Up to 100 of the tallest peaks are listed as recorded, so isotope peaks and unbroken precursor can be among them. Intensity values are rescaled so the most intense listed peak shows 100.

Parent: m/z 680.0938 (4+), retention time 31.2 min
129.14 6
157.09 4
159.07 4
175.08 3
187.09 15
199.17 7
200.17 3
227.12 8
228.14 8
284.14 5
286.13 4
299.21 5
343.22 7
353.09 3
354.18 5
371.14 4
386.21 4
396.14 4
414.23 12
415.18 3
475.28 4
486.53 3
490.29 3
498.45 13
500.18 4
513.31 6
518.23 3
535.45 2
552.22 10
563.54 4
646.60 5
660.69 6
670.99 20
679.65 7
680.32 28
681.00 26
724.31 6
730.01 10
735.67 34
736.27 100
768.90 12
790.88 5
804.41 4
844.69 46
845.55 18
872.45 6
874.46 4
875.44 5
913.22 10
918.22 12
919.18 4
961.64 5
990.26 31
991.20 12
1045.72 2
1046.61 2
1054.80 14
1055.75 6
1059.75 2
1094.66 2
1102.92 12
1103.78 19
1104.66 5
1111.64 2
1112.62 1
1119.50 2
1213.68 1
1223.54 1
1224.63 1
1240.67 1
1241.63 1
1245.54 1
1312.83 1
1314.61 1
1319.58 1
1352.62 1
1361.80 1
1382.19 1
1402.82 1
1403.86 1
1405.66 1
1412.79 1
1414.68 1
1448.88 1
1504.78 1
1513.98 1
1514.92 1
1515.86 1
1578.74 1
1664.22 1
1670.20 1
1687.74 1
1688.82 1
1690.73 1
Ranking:
#1 ADVGAVPEGSFPSTYKEHLKEAQTR (secure)
Formula: C119H185N33O40
Explained intensity: 37%
Protein's organism: Mus musculus
Neutral mass: 2716.346 Da
Annotated peaks: 157.09 -> y1-H2O | 159.07 -> a2 | 175.08 -> y1 | 187.09 -> b2 | 286.13 -> b3 | 343.22 -> b4 | 396.14 -> b5-H2O | 414.23 -> b5 | 415.18 -> b5 13C | 475.28 -> y4 | 513.31 -> b6 | 563.54 -> y14+++ | 730.01 -> y19-H2O+++ | 735.67 -> y19+++ | 768.90 -> y20+++ | 844.69 -> y14++ or y23+++ | 918.22 -> y15++ | 961.64 -> y16++ | 990.26 -> y17++ | 1045.72 -> y18-H2O++ | 1054.80 -> y18++ | 1102.92 -> y19++

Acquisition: Derived from Mus musculus. Recorded for this sample: strain: TX1072 female embryonic stem cell line or derived clone; material: embryonic stem cell nuclear extract; extract: anti-FLAG immunoprecipitation, on-bead digest. Proteins were proteolysed with trypsin. Fragmentation was carried out by HCD, with Orbitrap Fusion as the instrument. Fragments were measured at unit resolution, so match them within 0.5 m/z.